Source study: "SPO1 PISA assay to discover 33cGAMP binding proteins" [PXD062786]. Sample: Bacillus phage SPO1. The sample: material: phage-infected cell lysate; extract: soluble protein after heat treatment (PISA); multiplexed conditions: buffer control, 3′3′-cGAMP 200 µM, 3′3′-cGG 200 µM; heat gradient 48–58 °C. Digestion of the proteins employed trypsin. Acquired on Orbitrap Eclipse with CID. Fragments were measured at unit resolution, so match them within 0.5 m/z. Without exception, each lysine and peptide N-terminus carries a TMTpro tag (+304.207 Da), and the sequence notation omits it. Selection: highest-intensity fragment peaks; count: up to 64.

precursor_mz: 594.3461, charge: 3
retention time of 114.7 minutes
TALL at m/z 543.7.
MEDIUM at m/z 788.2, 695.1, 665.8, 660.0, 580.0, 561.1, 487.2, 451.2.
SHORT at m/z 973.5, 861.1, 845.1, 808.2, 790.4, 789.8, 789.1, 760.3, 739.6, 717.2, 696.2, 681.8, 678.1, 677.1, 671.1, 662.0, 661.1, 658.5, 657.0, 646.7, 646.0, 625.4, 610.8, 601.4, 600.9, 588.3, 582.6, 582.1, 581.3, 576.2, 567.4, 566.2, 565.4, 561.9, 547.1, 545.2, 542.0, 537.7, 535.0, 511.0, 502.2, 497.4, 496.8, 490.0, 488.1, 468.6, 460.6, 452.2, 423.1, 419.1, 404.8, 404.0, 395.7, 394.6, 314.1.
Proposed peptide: ELIGAGQLDEK
Reliability: 99%
Mods: only the fixed ones
Calculated monoisotopic mass: 1780.0228 Da
Share of listed intensity explained: 64%
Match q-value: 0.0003
Neutral mass: 1780.016 Da
Order not shown by the fragments: E1-L2
Annotation: 423.1 b6(2+) | 451.2 y1 | 452.2 y1 isotope | 468.6 y5(2+) | 487.2 b7(2+) | 543.7 b8(2+) | 547.1 b2 | 561.1 y8(2+) | 580.0 y2 | 660.0 b3 | 661.1 b3 isotope | 677.1 y3-H2O | 678.1 y3-H2O isotope | 695.1 y3 | 696.2 y3 isotope | 717.2 b4 | 788.2 b5 | 789.1 b5 isotope | 808.2 y4 | 973.5 b7